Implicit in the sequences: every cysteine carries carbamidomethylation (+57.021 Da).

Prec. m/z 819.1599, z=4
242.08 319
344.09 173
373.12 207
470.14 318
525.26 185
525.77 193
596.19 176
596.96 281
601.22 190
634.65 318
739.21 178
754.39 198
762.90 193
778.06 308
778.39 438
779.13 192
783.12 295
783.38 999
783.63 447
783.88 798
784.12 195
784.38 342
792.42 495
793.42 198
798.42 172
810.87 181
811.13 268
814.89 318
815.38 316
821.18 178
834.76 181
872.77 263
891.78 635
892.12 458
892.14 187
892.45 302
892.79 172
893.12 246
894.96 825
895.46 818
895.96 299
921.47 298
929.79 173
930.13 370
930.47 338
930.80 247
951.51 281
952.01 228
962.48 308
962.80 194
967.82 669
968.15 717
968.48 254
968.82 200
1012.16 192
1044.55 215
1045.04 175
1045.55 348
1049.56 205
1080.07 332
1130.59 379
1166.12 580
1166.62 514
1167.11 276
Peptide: SGPMNNGDGIATAWLGHAVFIDKEGNSLFVR (prob. 0.99)
PTMs: none
Mass error: +2.1 ppm
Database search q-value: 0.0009
Residues whose order the peaks leave open: S1-P3, G7-D8, G9-I10, G16-D22, G25-R31
Peaks accounted for:
242.08 319 b3
344.09 173 ?
373.12 207 b4
470.14 318 ?
525.26 185 y9^2+
525.77 193 ?
596.19 176 ?
596.96 281 ?
601.22 190 b6
634.65 318 ?
739.21 178 ?
754.39 198 y20^3+
762.90 193 b16-H2O^2+ or y13^2+
778.06 308 y21^3+
778.39 438 ?
779.13 192 ?
783.12 295 ?
783.38 999 ?
783.63 447 ?
783.88 798 ?
784.12 195 ?
784.38 342 ?
792.42 495 y7
793.42 198 y7 isotope
798.42 172 ?
810.87 181 ?
811.13 268 ?
814.89 318 parent-H2O^4+
815.38 316 ?
821.18 178 ?
834.76 181 y23^3+
872.77 263 ?
891.78 635 ?
892.12 458 y25^3+
892.14 187 ?
892.45 302 ?
892.79 172 ?
893.12 246 ?
894.96 825 y16^2+
895.46 818 ?
895.96 299 ?
921.47 298 y8
929.79 173 ?
930.13 370 y26^3+
930.47 338 ?
930.80 247 ?
951.51 281 y17^2+
952.01 228 ?
962.48 308 ?
962.80 194 ?
967.82 669 ?
968.15 717 y27^3+
968.48 254 ?
968.82 200 ?
1012.16 192 ?
1044.55 215 y18^2+
1045.04 175 ?
1045.55 348 ?
1049.56 205 y9
1080.07 332 y19^2+
1130.59 379 y20^2+
1166.12 580 y21^2+
1166.62 514 ?
1167.11 276 ?

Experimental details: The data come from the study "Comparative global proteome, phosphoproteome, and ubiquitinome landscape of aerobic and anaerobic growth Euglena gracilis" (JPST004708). Organism(s): Euglena gracilis. Experimental condition: strain: NIES-48; material: cells; treatment: anaerobic (sealed, dark, no shaking, 2 days); medium: nitrogen-free modified Cramer-Myers medium pH 3.5; extract: K-epsilon-GG ubiquitin remnant peptide enrichment; method: timsTOF HT, 60 min gradient, DDA. Proteolysis: trypsin. The fragment scans are low resolution (about ±0.5 m/z).